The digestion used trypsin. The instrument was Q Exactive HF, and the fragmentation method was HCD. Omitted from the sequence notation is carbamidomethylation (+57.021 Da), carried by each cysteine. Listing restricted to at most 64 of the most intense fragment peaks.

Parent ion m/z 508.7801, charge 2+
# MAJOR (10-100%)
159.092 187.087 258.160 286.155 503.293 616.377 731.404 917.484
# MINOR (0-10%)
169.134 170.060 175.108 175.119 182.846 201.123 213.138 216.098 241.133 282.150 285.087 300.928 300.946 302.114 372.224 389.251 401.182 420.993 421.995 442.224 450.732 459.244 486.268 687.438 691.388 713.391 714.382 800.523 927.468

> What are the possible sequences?
1. VWDLNK(hib)R, fairly confident

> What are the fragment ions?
{"immonium W": 159.092, "y1": 175.119, "a2": 258.160, "b2": 286.155, "internal WD": 302.114, "y2-NH3": 372.224, "y2": 389.251, "b3": 401.182, "y6-NH3++": 450.732, "y6++": 459.244, "y3-NH3": 486.268, "y3": 503.293, "y4": 616.377, "y5-H2O": 713.391, "y5-NH3": 714.382, "y5": 731.404, "y6": 917.484}

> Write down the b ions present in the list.
b2 and b3.